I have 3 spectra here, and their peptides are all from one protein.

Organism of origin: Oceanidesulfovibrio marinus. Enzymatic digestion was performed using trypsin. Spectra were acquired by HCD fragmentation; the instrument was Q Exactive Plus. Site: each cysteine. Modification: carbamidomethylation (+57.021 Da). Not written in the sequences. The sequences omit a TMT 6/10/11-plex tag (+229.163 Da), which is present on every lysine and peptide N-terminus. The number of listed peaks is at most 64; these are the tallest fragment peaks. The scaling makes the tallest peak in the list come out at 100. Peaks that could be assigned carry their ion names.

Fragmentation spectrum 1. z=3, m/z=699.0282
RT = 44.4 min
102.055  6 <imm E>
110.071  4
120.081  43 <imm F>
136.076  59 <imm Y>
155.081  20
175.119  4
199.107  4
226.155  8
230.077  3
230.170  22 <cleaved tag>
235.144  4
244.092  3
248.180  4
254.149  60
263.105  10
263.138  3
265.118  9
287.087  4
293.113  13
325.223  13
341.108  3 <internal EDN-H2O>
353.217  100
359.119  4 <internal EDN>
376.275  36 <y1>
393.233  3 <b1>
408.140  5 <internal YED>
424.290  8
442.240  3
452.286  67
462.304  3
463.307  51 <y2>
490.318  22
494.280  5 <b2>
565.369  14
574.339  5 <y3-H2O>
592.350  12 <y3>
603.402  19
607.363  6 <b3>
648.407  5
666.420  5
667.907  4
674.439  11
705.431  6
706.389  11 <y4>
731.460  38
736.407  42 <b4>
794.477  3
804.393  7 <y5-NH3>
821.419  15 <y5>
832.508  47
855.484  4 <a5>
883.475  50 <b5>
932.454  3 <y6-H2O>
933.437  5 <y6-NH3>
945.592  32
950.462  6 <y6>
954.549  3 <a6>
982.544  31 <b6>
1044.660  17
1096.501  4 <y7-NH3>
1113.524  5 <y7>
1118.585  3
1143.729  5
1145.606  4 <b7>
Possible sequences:
- YTLEFVYEDNESK - 99%

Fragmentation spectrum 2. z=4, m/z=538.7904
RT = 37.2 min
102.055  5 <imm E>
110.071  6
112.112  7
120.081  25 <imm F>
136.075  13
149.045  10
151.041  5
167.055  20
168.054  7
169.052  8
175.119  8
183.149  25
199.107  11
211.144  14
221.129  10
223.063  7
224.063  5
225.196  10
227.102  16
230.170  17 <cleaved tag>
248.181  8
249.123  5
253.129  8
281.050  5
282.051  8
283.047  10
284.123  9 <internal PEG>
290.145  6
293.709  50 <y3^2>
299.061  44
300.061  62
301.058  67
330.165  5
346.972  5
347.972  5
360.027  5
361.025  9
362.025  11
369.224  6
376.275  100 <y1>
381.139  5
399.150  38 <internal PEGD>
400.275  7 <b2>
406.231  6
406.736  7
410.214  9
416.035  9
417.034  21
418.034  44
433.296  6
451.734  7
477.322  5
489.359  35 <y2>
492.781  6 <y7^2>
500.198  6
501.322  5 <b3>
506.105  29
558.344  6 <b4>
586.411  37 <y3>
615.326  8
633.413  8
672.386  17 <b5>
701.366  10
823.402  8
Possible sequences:
- GITGNM(ox)TFTPEGDPIK - 99%

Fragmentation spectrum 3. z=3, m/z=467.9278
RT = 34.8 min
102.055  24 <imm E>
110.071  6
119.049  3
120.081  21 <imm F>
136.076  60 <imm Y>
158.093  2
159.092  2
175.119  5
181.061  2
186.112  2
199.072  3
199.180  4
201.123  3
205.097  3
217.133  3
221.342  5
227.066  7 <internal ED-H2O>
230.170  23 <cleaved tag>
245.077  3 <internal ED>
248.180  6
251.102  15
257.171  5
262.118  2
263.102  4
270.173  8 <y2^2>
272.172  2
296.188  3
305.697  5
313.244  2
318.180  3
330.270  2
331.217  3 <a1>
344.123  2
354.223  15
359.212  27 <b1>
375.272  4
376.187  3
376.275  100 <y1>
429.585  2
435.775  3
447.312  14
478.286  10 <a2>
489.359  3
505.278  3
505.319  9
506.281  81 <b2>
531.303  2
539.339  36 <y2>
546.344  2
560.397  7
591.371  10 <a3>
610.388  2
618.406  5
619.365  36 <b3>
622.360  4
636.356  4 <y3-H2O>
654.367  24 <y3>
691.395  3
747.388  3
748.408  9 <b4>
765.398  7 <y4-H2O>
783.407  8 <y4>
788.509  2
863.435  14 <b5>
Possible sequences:
- EFIEDYK - 99%

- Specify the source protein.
  ABC transporter substrate-binding protein (DQK91_13695, A0A6P1ZF97).

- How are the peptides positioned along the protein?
  YTLEFVYEDNESK (67-79), EFIEDYK (289-295), GITGNMTFTPEGDPIK (349-364).

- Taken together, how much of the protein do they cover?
  Covered: 36 of 385 residues = 9%.